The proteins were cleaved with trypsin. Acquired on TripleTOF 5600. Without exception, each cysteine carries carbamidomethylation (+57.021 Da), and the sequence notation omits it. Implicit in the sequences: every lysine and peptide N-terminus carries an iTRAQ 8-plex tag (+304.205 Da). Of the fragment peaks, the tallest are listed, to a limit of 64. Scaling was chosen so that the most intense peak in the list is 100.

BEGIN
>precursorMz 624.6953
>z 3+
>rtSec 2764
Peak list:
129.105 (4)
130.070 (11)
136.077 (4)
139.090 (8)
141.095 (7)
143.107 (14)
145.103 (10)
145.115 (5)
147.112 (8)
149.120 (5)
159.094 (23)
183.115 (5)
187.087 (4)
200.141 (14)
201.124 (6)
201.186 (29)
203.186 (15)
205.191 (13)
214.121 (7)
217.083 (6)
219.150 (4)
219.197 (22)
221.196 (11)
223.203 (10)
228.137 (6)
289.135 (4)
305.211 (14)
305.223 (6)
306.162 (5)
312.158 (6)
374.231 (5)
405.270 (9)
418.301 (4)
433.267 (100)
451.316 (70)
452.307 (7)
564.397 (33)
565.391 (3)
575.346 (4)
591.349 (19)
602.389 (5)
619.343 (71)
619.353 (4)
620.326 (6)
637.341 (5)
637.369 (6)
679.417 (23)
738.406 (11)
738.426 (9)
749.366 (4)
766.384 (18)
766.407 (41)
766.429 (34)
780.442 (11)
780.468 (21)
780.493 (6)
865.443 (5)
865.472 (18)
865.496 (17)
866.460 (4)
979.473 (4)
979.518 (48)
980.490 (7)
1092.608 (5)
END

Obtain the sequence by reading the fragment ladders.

The uncharged mass of the precursor at m/z 624.6953 (3+) is 1871.064 Da.

The y ions, taken from the C-terminus, build up from water plus a proton (19.018):
y1 451.316: +432.298 = K(+304.21)
y2 564.397: +113.081 = L/I
y3 679.417: +115.020 = D
y4 780.468: +101.051 = T
Final y -> MH+: 1091.60 = an unread stretch

Take a proton (1.007) as the start and read the b series from the N-terminus:
b1 433.267: +432.260 = Q with the terminal +304.21
b2 619.353: +186.086 = W
b3 766.429: +147.076 = F
b4 865.496: +99.067 = V
b6 1092.608: +227.112 = a gap that fits L/I + N, or Q + V (order open)

These singly charged ions give only part of the sequence: QWFV[227.112]TDLK. L is written for L/I.

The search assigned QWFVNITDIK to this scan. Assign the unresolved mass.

227.112: NI, 227.127 by calculation
Its calculated mass is 1871.077 Da, and the precursor gives 1871.064.

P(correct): 99%
Peak assignments: 159.094 (immonium W) | 305.211 (whole tag) | 405.270 (a1) | 433.267 (b1) | 451.316 (y1) | 564.397 (y2) | 591.349 (a2) | 619.353 (b2) | 679.417 (y3) | 738.426 (a3) | 766.429 (b3) | 780.468 (y4) | 865.496 (b4) | 979.518 (b5) | 1092.608 (b6)